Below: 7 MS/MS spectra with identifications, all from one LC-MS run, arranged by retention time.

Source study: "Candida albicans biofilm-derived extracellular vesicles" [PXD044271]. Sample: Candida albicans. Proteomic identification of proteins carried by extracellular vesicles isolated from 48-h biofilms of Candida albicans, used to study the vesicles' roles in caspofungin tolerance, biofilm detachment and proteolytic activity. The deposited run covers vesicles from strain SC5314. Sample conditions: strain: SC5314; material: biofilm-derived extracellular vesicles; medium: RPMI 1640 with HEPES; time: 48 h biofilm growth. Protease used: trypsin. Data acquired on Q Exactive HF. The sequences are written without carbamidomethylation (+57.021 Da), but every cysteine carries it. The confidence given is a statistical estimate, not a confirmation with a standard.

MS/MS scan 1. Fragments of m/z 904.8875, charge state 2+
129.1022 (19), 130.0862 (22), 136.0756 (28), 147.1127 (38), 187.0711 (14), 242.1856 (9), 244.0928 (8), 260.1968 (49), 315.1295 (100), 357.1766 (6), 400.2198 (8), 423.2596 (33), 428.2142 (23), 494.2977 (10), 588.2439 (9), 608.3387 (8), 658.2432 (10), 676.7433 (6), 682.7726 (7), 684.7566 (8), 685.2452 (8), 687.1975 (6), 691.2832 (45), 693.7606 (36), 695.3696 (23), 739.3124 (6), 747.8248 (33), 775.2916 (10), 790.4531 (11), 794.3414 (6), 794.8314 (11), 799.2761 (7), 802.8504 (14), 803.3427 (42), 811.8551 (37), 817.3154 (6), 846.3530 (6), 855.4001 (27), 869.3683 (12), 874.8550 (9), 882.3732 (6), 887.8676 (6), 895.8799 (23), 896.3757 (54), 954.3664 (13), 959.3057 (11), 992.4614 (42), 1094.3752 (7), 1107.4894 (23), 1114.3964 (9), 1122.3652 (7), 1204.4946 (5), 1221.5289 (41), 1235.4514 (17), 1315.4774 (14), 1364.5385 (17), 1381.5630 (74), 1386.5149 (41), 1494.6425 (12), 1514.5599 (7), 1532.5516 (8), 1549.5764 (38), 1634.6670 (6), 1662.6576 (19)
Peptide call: ADQICNDHCSNAYLK - 0.99
Precursor error: -0.7 ppm
Cleavages seen: 14 of 14
Protein: Uncharacterized protein (FOB64_001806, A0A8H6C178)
Fragment assignments: y1 147.1127, y2 260.1968, y3 423.2596, y4 494.2977, y5 608.3387, y6 695.3696, y7 855.4001, y8 992.4614, y9 1107.4894, y10 1221.5289, y11 1381.5630, y11^2+ 691.2832, y12 1494.6425, y12^2+ 747.8248, y13^2+ 811.8551, y14^2+ 869.3683, b2 187.0711, b3 315.1295, b4 428.2142, b5 588.2439, b7 817.3154, b8 954.3664, b9 1114.3964, b11 1315.4774, b11^2+ 658.2432, b12 1386.5149, b12^2+ 693.7606, b13 1549.5764, b13^2+ 775.2916, b14 1662.6576, y1-H2O 129.1022, y1-NH3 130.0862, y2-H2O 242.1856, y10-NH3 1204.4946, y11-NH3 1364.5385, y11-NH3^2+ 682.7726, y12-NH3^2+ 739.3124, y13-H2O^2+ 802.8504, y13-NH3^2+ 803.3427, b12-H2O^2+ 684.7566, b12-NH3^2+ 685.2452, b13-NH3 1532.5516, a4 400.2198, a14 1634.6670, precursor-H2O^2+ 895.8799, precursor-NH3^2+ 896.3757, int(DQ) 244.0928, int(DQI) 357.1766, imm. Y 136.0756

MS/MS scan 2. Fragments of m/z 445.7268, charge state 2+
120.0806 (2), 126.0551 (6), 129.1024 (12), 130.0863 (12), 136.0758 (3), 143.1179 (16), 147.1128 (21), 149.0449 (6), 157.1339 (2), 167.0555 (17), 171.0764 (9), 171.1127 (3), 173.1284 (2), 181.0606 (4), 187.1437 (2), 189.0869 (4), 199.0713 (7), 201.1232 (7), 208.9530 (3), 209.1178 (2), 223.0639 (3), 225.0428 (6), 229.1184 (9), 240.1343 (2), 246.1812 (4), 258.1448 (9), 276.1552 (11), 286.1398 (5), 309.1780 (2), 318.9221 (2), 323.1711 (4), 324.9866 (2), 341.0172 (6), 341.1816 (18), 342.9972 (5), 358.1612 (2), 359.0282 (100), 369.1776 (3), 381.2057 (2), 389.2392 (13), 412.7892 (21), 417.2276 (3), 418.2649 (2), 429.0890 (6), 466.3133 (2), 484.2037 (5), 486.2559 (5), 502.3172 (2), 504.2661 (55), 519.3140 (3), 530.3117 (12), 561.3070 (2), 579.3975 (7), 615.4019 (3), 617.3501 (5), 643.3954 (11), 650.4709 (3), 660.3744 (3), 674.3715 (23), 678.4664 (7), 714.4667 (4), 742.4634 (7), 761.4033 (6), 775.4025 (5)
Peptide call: ESGIDLEK - 0.99
Precursor error: -0.3 ppm
Cleavages seen: 7 of 7
Protein: Heat shock protein SSC1, mitochondrial (SSC1, P83784)
Fragment assignments: y1 147.1128, y2 276.1552, y3 389.2392, y4 504.2661, y5 617.3501, y5^2+ 309.1780, y6 674.3715, y7 761.4033, y7^2+ 381.2057, y1-H2O 129.1024, y1-NH3 130.0863, y2-H2O 258.1448, y4-H2O 486.2559, b2-H2O 199.0713, b4-H2O 369.1776, b5-H2O 484.2037, a2 189.0869, int(GID) 286.1398, int(DLE) 358.1612

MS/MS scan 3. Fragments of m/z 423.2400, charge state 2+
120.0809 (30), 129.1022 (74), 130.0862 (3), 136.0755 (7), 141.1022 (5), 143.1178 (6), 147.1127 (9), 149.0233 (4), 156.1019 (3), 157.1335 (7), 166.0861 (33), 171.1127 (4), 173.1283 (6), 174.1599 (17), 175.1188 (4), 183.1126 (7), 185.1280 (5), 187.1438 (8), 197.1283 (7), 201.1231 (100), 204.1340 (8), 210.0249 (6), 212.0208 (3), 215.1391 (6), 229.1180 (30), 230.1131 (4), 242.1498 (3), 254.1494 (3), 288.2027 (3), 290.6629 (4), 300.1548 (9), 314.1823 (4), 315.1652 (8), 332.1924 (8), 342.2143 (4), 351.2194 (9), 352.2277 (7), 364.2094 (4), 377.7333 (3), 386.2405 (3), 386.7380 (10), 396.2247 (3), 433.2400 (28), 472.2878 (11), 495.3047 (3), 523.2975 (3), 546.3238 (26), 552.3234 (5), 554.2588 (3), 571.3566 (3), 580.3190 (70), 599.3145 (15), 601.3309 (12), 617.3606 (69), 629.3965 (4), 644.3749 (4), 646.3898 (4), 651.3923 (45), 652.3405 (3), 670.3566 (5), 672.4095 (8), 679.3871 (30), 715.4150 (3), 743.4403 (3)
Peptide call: DLALTQGK - 0.99
Precursor error: +0.0 ppm
Cleavages seen: 6 of 7
Protein: Isocitrate dehydrogenase [NADP] (IDP2, A0A1D8PS79)
Fragment assignments: y1 147.1127, y2 204.1340, y3 332.1924, y4 433.2400, y5 546.3238, y6 617.3606, b2 229.1180, b3 300.1548, y1-H2O 129.1022, y1-NH3 130.0862, y3-H2O 314.1823, y3-NH3 315.1652, a2 201.1231

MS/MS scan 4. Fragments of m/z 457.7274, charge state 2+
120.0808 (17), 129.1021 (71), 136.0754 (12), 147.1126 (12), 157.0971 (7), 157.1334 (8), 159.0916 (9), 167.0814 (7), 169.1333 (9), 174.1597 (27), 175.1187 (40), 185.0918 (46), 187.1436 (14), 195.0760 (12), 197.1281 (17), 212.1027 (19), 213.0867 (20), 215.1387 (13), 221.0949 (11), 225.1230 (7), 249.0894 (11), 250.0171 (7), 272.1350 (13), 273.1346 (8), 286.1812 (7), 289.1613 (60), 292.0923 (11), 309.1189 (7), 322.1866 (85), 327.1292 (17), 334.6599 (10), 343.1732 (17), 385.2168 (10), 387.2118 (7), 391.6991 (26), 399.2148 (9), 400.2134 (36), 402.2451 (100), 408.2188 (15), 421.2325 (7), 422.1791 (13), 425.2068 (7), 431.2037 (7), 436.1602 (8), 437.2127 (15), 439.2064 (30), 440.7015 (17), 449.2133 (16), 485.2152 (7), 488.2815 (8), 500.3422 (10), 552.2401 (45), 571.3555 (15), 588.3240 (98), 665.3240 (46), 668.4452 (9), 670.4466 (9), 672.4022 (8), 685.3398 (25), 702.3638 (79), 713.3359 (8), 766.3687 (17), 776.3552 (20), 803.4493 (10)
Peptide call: DPNWINR - 0.99
Precursor error: -0.4 ppm
Cleavages seen: 6 of 6
Fragment assignments: y1 175.1187, y2 289.1613, y3 402.2451, y4 588.3240, y5 702.3638, y6^2+ 400.2134, b2 213.0867, b3 327.1292, y2-NH3 272.1350, y3-NH3 385.2168, y5-NH3 685.3398, y5-NH3^2+ 343.1732, y6-NH3^2+ 391.6991, b2-H2O 195.0760, b3-H2O 309.1189, a2 185.0918, precursor-NH3^2+ 449.2133, int(PN) 212.1027, imm. W 159.0916

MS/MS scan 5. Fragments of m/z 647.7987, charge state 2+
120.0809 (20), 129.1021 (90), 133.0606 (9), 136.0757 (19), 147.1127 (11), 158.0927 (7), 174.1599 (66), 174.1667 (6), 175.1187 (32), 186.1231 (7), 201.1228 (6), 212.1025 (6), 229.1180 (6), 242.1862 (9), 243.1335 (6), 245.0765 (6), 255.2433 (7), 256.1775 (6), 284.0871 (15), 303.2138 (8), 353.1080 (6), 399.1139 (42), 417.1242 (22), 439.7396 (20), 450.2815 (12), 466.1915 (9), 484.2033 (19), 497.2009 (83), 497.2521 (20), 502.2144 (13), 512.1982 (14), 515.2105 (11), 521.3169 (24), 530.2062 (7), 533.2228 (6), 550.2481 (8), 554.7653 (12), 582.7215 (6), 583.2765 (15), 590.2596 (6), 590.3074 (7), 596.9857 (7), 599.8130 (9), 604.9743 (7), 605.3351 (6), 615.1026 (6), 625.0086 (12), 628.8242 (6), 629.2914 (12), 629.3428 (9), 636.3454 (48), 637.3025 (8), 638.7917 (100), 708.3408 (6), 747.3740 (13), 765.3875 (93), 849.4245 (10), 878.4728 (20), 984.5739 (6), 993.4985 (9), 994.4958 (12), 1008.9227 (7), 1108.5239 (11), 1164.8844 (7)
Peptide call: EGDDIEDAFKR - 0.99
Precursor error: -0.7 ppm
Cleavages seen: 10 of 10
Protein: Pyruvate carboxylase (PYC2, A0A1D8PLY4)
Fragment assignments: y1 175.1187, y2 303.2138, y3 450.2815, y4 521.3169, y5 636.3454, y6 765.3875, y7 878.4728, y7^2+ 439.7396, y8 993.4985, y8^2+ 497.2521, y9 1108.5239, y9^2+ 554.7653, y10^2+ 583.2765, b4 417.1242, b5 530.2062, y1-NH3 158.0927, y6-H2O 747.3740, b3-H2O 284.0871, b4-H2O 399.1139, b5-H2O 512.1982, a5 502.2144, precursor-H2O^2+ 638.7917, int(DI-CO) 201.1228, int(DI) 229.1180, int(IE) 243.1335, int(ED) 245.0765, imm. F 120.0809

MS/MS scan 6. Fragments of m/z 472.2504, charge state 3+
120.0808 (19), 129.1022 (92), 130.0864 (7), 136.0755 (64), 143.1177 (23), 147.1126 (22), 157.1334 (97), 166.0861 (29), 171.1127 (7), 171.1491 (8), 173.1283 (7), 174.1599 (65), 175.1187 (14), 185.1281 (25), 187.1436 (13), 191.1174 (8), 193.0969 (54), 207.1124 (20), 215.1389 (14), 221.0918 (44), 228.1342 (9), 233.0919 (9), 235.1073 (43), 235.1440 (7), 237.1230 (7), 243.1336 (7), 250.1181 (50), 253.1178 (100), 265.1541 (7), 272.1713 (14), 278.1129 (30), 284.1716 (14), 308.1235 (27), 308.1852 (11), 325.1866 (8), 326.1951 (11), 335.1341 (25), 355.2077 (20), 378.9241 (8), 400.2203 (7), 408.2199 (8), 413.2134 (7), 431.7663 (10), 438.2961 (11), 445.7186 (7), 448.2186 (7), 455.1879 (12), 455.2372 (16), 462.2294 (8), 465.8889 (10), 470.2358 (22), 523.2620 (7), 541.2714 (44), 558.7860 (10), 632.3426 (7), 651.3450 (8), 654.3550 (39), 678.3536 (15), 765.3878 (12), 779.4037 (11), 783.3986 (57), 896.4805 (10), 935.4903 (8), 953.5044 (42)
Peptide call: ALNYGIEIADAHK - 0.99
Precursor error: +2.9 ppm
Cleavages seen: 11 of 12
Protein: Ubiquitin-activating enzyme E1 1 (UBA1, A0A1D8PKJ3)
Fragment assignments: y1 147.1126, y2 284.1716, y3 355.2077, y4 470.2358, y5 541.2714, y6 654.3550, y7 783.3986, y8 896.4805, y9 953.5044, y10^2+ 558.7860, b2 185.1281, b4 462.2294, b6 632.3426, y1-H2O 129.1022, y1-NH3 130.0864, y5-H2O 523.2620, y7-H2O 765.3878, y9-H2O 935.4903, a2 157.1334, int(NYG) 335.1341, int(LNYG) 448.2186, imm. Y 136.0755

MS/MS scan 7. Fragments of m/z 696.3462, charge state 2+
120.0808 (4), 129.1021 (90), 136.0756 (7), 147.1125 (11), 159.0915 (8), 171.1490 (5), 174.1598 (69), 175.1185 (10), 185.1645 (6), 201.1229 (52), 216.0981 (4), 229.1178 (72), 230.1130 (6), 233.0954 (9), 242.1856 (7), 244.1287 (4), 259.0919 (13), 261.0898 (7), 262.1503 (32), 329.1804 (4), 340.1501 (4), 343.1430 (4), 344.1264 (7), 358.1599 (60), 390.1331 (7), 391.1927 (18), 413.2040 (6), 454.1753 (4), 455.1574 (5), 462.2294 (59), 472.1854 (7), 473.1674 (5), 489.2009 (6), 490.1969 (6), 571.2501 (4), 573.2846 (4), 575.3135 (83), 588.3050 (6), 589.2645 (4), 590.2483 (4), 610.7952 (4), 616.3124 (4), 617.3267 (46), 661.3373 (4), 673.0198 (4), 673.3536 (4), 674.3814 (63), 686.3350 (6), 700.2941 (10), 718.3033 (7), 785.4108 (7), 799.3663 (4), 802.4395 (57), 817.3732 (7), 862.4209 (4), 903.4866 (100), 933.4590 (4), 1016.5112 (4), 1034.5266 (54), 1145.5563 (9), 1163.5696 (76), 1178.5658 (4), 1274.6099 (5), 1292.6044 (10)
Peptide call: VEEMTQVIAESR - 0.99
Precursor error: +1.2 ppm
Cleavages seen: 11 of 11
Protein: Large ribosomal subunit protein eL36 (RPL36, A0A1D8PH21)
Fragment assignments: y1 175.1185, y2 262.1503, y3 391.1927, y4 462.2294, y5 575.3135, y6 674.3814, y7 802.4395, y8 903.4866, y9 1034.5266, y10 1163.5696, y11 1292.6044, b2 229.1178, b3 358.1599, b4 489.2009, b5 590.2483, b6 718.3033, b7 817.3732, y6-NH3^2+ 329.1804, y7-NH3 785.4108, y9-H2O 1016.5112, y10-H2O 1145.5563, y10-H2O^2+ 573.2846, y11-H2O 1274.6099, b3-H2O 340.1501, b6-H2O 700.2941, b7-H2O 799.3663, a2 201.1229, int(TQ) 230.1130, int(MT) 233.0954, int(EE) 259.0919, int(EM) 261.0898, int(EEM) 390.1331, int(EMTQ) 490.1969